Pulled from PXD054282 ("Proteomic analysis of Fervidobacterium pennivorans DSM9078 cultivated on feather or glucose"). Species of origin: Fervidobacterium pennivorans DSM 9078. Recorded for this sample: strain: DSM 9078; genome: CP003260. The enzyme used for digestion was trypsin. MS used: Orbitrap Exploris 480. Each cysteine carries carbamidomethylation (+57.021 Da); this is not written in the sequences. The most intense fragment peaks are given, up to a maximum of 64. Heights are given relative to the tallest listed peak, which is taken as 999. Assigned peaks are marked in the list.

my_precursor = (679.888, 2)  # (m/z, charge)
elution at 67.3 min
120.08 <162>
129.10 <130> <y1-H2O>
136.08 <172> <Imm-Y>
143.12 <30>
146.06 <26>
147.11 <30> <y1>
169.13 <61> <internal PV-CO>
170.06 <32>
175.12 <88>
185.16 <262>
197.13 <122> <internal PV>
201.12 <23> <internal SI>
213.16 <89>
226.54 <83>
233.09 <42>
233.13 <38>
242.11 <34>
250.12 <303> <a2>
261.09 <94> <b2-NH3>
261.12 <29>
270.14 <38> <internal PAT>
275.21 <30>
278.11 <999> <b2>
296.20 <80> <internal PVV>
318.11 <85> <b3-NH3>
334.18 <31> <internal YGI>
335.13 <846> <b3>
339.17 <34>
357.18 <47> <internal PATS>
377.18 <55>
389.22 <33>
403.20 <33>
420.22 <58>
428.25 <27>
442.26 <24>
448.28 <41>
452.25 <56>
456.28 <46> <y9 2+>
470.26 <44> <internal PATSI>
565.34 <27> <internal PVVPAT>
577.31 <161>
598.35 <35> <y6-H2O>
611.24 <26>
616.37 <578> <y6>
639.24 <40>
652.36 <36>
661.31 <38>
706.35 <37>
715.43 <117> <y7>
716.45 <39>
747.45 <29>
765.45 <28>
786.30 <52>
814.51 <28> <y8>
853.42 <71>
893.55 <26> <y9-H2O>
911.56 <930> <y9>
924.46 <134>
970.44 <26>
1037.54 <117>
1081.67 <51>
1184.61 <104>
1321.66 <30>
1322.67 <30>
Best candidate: NYGIPVVPATSIK
Estimated confidence: secure
Next best: none close
Calculated mass: 1357.7606 Da
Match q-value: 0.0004
Protein: CRISPR-associated protein, Cmr6 family (Ferpe_1532, H9UDK7)
Location: 110-122
Neutral mass: 1357.761 Da
Stretches of unproven order: N1-Y2, P8-I12
Probably mixed in: IVEENEHFIAFEPYAAR [z=3] - 175.12 y1, 213.16 b2, 577.31 y5, 706.35 y6, 853.42 y7, 924.46 y8, 1037.54 y9, 1184.61 y10, 1321.66 y11